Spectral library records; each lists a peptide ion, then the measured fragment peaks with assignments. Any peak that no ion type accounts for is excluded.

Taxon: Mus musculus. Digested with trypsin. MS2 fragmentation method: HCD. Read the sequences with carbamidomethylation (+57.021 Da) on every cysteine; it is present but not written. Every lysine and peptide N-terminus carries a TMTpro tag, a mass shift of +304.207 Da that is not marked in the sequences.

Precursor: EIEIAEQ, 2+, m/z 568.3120
147.076 58 y_1
157.133 1 internal IA-CO
173.092 3 internal AE-CO
185.128 2 internal IA
201.087 8 internal AE
258.108 30 y_2-H2O
259.092 1 y_2-NH3
276.119 5 y_2
305.214 1 intact tag
314.171 1 internal EIA
329.145 3 y_3-H2O
347.156 3 y_3
406.262 2 a_1
434.257 15 b_1
519.346 2 a_2
547.341 15 b_2
648.389 5 a_3
676.382 100 b_3
761.473 7 a_4
771.457 2 b_4-H2O
789.467 55 b_4
832.510 3 a_5
842.494 1 b_5-H2O
860.504 49 b_5
961.552 5 a_6
989.547 31 b_6
Est. probability: 99%

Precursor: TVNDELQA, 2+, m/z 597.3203
200.103 24 y_2-H2O
201.087 20 y_2-NH3
217.082 1 internal DE-CO
218.113 11 y_2
230.077 3 internal ND
242.150 8 internal LQ
245.077 7 internal DE
305.214 1 intact tag
314.171 2 y_3-NH3
331.197 1 y_3
359.119 2 internal NDE
406.262 11 b_1
487.320 2 b_2-H2O
505.330 13 b_2
619.373 14 b_3
717.374 2 b_4-NH3
734.399 40 b_4
835.447 8 a_5
845.432 2 b_5-H2O
846.416 3 b_5-NH3
863.441 100 b_5
948.531 7 a_6
958.517 1 b_6-H2O
976.526 33 b_6
Est. probability: 99%